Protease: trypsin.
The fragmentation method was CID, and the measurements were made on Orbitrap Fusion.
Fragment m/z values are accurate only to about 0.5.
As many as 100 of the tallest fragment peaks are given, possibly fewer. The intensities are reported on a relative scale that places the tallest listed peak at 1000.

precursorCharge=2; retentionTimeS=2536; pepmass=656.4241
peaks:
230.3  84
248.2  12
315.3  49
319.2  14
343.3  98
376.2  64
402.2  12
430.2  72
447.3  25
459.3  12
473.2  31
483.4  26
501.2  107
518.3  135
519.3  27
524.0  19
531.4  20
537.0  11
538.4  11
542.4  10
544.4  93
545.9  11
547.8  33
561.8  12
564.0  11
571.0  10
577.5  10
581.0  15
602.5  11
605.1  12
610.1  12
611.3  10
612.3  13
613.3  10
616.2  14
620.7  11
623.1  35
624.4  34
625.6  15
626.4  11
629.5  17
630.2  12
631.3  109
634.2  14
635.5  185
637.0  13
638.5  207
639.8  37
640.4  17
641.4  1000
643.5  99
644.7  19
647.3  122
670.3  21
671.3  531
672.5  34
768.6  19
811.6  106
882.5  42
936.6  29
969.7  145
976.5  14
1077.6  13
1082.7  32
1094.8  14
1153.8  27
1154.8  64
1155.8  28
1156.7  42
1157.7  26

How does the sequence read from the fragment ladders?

Precursor m/z = 656.4241, charge = 2+, neutral mass = 1310.834 Da.

The y ions, taken from the C-terminus, build up from water plus a proton (19.018):
y1 376.2: +357.2 = K(+229.16)
y2 447.3: +71.1 = A
y3 544.4: +97.1 = P
y4 641.4: +97.0 = P
y 811.6: +170.2 = a gap, perhaps A + V, or G + L/I
y 882.5: +70.9 = A
y 969.7: +87.2 = S
Last y ion to whole peptide (MH+): 342.1 = L/I with the terminal +229.16

b series, read from the N-terminus, starting from a proton (1.007):
b1 343.3: +342.3 = L/I with the terminal +229.16
b3 501.2: +157.9 = a gap, perhaps A + S, or G + T
b 671.3: +170.1 = a gap, perhaps A + V, or G + L/I
b 936.6: +265.3 = a gap, perhaps H + Q
Subtracting water and the last b ion from MH+: 357.2 = K(+229.16)

So far the sequence reads (tmt)-LSA[170.1]PPAK(tmt), with masses in place of the unread parts. Mass does not tell L from I, so L stands for either.

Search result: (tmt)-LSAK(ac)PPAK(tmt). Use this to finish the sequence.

The gap of 170.1 is K(ac), calculated 170.106.
The whole peptide comes to 1310.833 Da, against 1310.834 measured.

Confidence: 99%
Fragment annotation: a1 315.3; b1 343.3; y1 376.2; y2 447.3; a3 473.2; b3-H2O 483.4; b3 501.2; y3 544.4; y4-NH3 624.4; y4-NH3 13C 625.6; y4 641.4; a4 643.5; parent-H2O^2 647.3; b4 671.3; b4 13C 672.5; y5 811.6; y6 882.5; b7 936.6; y7 969.7